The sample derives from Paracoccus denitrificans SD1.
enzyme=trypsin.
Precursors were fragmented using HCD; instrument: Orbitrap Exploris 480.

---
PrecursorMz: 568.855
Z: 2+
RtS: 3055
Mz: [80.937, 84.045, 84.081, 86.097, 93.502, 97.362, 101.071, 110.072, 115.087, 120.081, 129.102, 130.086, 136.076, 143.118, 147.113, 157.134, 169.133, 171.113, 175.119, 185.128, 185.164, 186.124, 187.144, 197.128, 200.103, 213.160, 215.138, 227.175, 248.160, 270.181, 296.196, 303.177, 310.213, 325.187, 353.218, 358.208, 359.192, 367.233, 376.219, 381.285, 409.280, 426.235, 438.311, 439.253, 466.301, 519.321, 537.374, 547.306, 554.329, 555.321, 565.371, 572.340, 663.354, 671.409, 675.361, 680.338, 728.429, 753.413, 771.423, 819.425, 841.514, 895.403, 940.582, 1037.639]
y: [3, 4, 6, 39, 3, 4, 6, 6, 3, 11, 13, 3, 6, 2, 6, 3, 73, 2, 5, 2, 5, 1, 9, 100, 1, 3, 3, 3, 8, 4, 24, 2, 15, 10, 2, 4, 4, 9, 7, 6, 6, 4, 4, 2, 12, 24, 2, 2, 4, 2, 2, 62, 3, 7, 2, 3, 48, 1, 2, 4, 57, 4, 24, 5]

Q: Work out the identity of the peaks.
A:
| m/z | ion |
|---|---|
| 147.113 | y1 +K |
| 248.160 | y2 +T |
| 376.219 | y3 +Q |
| 572.340 | y5 +PV |
| 671.409 | y6 +V |
| 728.429 | y7 +G |
| 841.514 | y8 +I |
| 940.582 | y9 +V |
| 1037.639 | y10 +P |
| 519.321 | y10^2 |
| 197.128 | b2 +VP |
| 296.196 | b3 +V |
| 409.280 | b4 +I |
| 466.301 | b5 +G |
| 565.371 | b6 +V |
| 129.102 | y1-H2O |
| 130.086 | y1-NH3 |
| 358.208 | y3-H2O |
| 359.192 | y3-NH3 |
| 554.329 | y5-H2O |
| 169.133 | a2 |
| 381.285 | a4 |
| 537.374 | a6 |
| 143.118 | int. IG-CO |
| 171.113 | int. IG |
| 185.164 | int. VI-CO |
| 213.160 | int. VI |
| 270.181 | int. VIG |
| 310.213 | int. PVI |
| 325.187 | int. PVQ |
| 353.218 | int. GVPV |
| 367.233 | int. PVIG |
| 426.235 | int. PVQT |
| 84.045 | immonium Q-NH3 |
| 84.081 | immonium K-NH3 |
| 86.097 | immonium L/I |
| 101.071 | immonium Q |

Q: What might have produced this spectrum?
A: VPVIGVPVQTK
Chance of being right: 99%
Other contenders: none

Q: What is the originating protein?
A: N5-carboxyaminoimidazole ribonucleotide mutase (purE, A1B450), residues 85 to 95.

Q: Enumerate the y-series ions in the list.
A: y1, y2, y3, y5, y6, y7, y8, y9 and y10.